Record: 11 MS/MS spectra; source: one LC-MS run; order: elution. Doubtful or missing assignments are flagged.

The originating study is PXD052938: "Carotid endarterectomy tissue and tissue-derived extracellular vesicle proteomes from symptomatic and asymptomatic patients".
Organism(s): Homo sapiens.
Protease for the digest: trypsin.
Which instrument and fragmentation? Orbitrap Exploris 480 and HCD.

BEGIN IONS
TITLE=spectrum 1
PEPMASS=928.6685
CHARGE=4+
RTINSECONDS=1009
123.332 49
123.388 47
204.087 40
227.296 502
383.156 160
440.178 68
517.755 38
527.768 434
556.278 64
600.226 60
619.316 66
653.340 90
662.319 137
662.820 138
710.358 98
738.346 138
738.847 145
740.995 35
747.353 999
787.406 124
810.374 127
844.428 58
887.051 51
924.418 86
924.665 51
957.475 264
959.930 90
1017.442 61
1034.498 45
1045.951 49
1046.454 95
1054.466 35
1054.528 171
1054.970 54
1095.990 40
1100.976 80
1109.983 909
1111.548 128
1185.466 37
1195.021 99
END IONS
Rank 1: VGDRGPAGPP[Oxidation]GGP[Oxidation]GDKGDP[Oxidation]GEDGQP[Oxidation]GPDGPP[Oxidation]GPAGTTGQR
Estimated probability: 35%
Alternative assignments: another sequence or form (confidence 65%)
Explained peaks: 383.156 -> int(P[Oxidation]GPD), 440.178 -> int(P[Oxidation]GPDG), 517.755 -> b12(2+), 527.768 -> y11(2+), 556.278 -> y12(2+), 600.226 -> int(P[Oxidation]GEDGQ), 619.316 -> y6, 653.340 -> b7, 662.319 -> y14(2+), 662.820 -> y14(2+)+i, 710.358 -> b8, 738.346 -> y16-18(2+), 738.847 -> y16-18(2+)+i, 747.353 -> y16(2+), 787.406 -> y8, 810.374 -> b18(2+), 844.428 -> y9, 924.418 -> precursor-17(4+), 924.665 -> precursor-17(4+)+i, 957.475 -> y10, 959.930 -> b21(2+), 1017.442 -> b22(2+), 1034.498 -> b12, 1045.951 -> b23(2+), 1046.454 -> b23(2+)+i, 1054.528 -> y11, 1100.976 -> b24-18(2+), 1109.983 -> b24(2+), 1111.548 -> y12, 1195.021 -> b26(2+)

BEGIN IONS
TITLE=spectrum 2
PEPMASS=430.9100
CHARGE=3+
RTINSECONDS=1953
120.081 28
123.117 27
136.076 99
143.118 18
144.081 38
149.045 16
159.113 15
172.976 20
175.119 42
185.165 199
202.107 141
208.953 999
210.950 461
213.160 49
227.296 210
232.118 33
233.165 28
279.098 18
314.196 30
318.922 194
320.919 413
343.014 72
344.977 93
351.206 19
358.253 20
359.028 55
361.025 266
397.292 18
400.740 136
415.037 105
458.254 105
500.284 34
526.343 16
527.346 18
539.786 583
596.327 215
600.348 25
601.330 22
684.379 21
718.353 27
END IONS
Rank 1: VLYDVQELRR
Estimated probability: 99%
Alternative assignments: none close
Explained peaks: 136.076 -> imm Y, 175.119 -> y1, 185.165 -> a2, 213.160 -> b2, 314.196 -> y2-17, 351.206 -> y5(2+), 400.740 -> y6(2+), 458.254 -> y7(2+), 539.786 -> y8(2+), 596.327 -> y9(2+), 684.379 -> y5-17

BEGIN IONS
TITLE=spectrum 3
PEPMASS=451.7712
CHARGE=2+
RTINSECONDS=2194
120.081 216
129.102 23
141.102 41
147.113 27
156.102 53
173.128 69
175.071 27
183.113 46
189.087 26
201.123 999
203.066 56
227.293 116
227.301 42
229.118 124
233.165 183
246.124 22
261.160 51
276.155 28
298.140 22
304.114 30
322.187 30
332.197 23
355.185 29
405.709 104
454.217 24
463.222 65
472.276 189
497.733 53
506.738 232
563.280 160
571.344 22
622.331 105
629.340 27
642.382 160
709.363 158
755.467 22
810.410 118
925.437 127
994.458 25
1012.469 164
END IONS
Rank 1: FLAVPVEK
Estimated probability: 99%
Alternative assignments: none close
Explained peaks: 120.081 -> imm F, 129.102 -> y1-18, 147.113 -> y1, 233.165 -> a2, 261.160 -> b2, 276.155 -> y2, 332.197 -> b3, 472.276 -> y4, 571.344 -> y5, 642.382 -> y6, 755.467 -> y7

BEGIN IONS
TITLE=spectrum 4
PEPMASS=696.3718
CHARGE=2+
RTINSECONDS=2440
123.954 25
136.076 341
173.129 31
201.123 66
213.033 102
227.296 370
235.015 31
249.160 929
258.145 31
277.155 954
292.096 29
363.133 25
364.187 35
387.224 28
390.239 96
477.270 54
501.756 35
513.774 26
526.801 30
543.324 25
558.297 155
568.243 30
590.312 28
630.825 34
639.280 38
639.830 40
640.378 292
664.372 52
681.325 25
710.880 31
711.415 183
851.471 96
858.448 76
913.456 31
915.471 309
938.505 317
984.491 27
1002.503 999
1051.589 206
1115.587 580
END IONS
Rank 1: IYISGM[Oxidation]APRPSLA
Estimated probability: 99%
Alternative assignments: none close
Explained peaks: 136.076 -> imm Y, 173.129 -> int(IS-28), 201.123 -> int(IS), 249.160 -> a2, 258.145 -> int(ISG), 277.155 -> b2, 292.096 -> int(SGM[Oxidation]), 363.133 -> int(SGM[Oxidation]A), 364.187 -> int(YIS), 387.224 -> y4, 390.239 -> b3, 477.270 -> b4, 501.756 -> y10(2+), 543.324 -> y5, 558.297 -> y11(2+), 630.825 -> y12-18(2+), 639.830 -> y12(2+), 640.378 -> y6, 664.372 -> precursor-64(2+), 681.325 -> b6, 711.415 -> y7, 851.471 -> y9-64, 858.448 -> y8, 915.471 -> y9, 938.505 -> y10-64, 984.491 -> y10-18, 1002.503 -> y10, 1051.589 -> y11-64, 1115.587 -> y11

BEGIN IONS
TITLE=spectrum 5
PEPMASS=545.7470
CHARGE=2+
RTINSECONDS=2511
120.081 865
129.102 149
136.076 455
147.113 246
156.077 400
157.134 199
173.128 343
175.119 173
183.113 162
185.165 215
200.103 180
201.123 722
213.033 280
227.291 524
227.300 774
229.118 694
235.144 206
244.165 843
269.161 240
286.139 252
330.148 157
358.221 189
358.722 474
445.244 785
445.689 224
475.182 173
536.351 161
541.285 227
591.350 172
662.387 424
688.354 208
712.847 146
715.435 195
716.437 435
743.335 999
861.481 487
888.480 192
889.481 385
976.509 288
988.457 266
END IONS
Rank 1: ISM[Oxidation]PDFDLH
Estimated probability: 99%
Alternative assignments: none close
Explained peaks: 120.081 -> imm F, 156.077 -> y1, 173.128 -> a2, 183.113 -> b2-18, 201.123 -> b2, 269.161 -> y2, 330.148 -> b3-18, 445.689 -> y7(2+), 475.182 -> int(PDFD), 743.335 -> y6

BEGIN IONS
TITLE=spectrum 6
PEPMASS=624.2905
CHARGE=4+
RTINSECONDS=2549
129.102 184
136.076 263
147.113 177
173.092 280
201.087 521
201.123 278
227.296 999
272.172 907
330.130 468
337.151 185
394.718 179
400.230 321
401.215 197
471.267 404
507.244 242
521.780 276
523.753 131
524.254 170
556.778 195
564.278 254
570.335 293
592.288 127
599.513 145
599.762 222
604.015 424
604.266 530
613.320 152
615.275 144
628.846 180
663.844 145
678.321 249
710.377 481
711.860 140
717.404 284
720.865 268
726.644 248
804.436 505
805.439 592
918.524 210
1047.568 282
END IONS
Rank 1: DQTIRFDHVITNM[Oxidation]NN[Deamidated]NYEPR
Estimated probability: 40%
Alternative assignments: DQTIRFDHVITNM[Oxidation]N[Deamidated]NNYEPR (confidence 40%); DQTIRFDHVITN[Deamidated]M[Oxidation]NNNYEPR (confidence 5%); another sequence or form (confidence 15%)
The peaks do not settle the modification site.
Explained peaks (top candidate): 136.076 -> imm Y, 272.172 -> y2, 401.215 -> y3, 507.244 -> b8(2+), 556.778 -> b9(2+), 564.278 -> y4, 613.320 -> b10(2+), 663.844 -> b11(2+), 678.321 -> y5, 711.860 -> b12-18(2+), 720.865 -> b12(2+)

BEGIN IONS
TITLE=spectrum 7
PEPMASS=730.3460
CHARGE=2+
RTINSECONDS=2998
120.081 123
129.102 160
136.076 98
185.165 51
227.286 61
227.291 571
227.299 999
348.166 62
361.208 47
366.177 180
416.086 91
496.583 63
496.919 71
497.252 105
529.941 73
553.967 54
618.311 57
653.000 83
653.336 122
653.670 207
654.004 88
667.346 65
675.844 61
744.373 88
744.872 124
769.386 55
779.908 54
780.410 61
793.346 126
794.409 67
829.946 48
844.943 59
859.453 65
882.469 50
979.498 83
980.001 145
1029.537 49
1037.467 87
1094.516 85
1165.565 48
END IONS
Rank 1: DLHPNTDPFKFE
Estimated probability: 80%
Alternative assignments: another sequence or form (confidence 20%)
Explained peaks: 120.081 -> imm F, 348.166 -> b3-18, 366.177 -> b3, 667.346 -> y5, 793.346 -> b7, 1037.467 -> b9, 1094.516 -> y9, 1165.565 -> b10

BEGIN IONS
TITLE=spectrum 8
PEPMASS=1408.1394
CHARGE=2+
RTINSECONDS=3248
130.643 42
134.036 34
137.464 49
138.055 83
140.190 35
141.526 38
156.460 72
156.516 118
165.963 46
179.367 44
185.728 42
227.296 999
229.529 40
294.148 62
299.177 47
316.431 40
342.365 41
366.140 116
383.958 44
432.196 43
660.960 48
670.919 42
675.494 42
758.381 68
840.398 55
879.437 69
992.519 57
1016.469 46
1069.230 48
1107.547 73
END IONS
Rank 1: VWTSGQVEEYDLDADDINSRVEM[Oxidation]K
Estimated probability: 90%
Alternative assignments: none close
Explained peaks: 294.148 -> y2, 758.381 -> b7, 879.437 -> y7, 992.519 -> y8, 1016.469 -> b9, 1107.547 -> y9

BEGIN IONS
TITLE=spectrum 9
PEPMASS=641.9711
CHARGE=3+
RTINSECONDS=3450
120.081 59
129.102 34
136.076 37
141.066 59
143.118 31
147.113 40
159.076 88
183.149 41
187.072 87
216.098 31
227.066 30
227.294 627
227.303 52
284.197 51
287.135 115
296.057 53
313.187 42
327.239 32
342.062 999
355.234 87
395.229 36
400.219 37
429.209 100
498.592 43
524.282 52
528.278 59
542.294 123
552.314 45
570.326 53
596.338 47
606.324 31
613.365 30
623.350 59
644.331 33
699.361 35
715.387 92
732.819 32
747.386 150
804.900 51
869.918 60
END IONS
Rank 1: ADEDPIM[Oxidation]GFHQM[Oxidation]FLLK
Estimated probability: 30%
Alternative assignments: another sequence or form (confidence 70%)
Explained peaks: 120.081 -> imm F, 129.102 -> y1-18, 147.113 -> y1, 159.076 -> a2, 187.072 -> b2, 715.387 -> y12-64(2+), 747.386 -> y12(2+), 804.900 -> y13(2+)

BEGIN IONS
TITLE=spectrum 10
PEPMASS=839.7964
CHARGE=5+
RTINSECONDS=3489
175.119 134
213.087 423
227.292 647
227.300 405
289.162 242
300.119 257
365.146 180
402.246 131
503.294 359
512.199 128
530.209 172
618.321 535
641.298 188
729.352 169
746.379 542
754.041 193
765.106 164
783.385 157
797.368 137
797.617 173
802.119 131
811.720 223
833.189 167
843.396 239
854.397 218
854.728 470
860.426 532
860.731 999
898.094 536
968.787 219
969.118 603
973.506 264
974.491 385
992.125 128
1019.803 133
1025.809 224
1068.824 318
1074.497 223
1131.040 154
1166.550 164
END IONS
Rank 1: EQGLRDIASTPHELYRN[Deamidated]DYATM[Oxidation]LPDSTEIDQDTINR
Estimated probability: 45%
Alternative assignments: EQ[Deamidated]GLRDIASTPHELYRNDYATM[Oxidation]LPDSTEIDQDTINR (confidence 20%); EQ[Deamidated]GLRDIASTPHELYRNDYATMLP[Oxidation]DSTEIDQDTINR (confidence 5%); another sequence or form (confidence 30%)
The peaks do not settle the modification site.
Explained peaks (top candidate): 175.119 -> y1, 289.162 -> y2, 300.119 -> int(PDS), 402.246 -> y3, 503.294 -> y4, 530.209 -> int(PDSTE), 618.321 -> y5, 729.352 -> y6-17, 746.379 -> y6, 843.396 -> y7-18, 898.094 -> b23(3+), 968.787 -> b25(3+), 969.118 -> b25(3+)+i, 974.491 -> y8, 1074.497 -> b28(3+)

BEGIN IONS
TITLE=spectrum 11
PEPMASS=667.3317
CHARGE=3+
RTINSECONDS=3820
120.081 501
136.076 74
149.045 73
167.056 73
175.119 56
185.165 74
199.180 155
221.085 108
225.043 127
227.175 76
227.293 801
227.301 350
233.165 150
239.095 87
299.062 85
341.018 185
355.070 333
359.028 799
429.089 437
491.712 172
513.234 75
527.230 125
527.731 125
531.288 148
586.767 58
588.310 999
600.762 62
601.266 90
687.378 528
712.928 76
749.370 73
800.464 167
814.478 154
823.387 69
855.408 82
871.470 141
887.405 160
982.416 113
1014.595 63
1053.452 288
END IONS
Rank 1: LLEM[Oxidation]EEQAAFLVGSATPR + a sodium ion in place of a proton (+21.982 Da) (site open)
Estimated probability: 90%
Alternative assignments: none close
Explained peaks: 120.081 -> imm F, 175.119 -> y1, 199.180 -> a2, 227.175 -> b2, 531.288 -> y5, 588.310 -> y6, 687.378 -> y7, 749.370 -> y14(2+), 800.464 -> y8, 855.408 -> y16-64(2+), 887.405 -> y16(2+), 982.416 -> b8, 1053.452 -> b9